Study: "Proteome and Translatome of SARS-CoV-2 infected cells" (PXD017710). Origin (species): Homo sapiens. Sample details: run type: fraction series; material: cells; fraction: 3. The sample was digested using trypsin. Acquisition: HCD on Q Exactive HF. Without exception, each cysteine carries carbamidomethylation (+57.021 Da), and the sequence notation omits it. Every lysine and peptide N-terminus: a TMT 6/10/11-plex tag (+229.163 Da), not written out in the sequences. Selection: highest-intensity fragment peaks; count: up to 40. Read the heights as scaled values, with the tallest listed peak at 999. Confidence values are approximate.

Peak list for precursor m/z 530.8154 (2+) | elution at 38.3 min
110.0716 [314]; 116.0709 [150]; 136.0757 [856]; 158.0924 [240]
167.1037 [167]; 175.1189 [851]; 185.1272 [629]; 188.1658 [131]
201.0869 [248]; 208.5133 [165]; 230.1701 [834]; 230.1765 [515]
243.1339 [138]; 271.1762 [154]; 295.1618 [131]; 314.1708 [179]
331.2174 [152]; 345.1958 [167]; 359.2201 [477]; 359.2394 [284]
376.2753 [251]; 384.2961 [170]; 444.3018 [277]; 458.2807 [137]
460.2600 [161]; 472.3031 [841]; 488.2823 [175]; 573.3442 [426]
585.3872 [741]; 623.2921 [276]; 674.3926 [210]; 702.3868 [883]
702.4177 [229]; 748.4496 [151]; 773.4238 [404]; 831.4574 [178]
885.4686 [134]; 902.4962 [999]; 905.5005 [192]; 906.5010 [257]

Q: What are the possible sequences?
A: TLEEAIR
Match probability: 95%

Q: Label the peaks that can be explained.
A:
- b4, 702.39
- y1, 175.12
- whole tag, 230.17
- b3, 573.34
- b5, 773.42
- y3, 359.24
- b2, 444.30
- y1-NH3, 158.09
- a4, 674.39
- internal EAI, 314.17
- y4, 488.28
- y2-NH3, 271.18
- b1, 331.22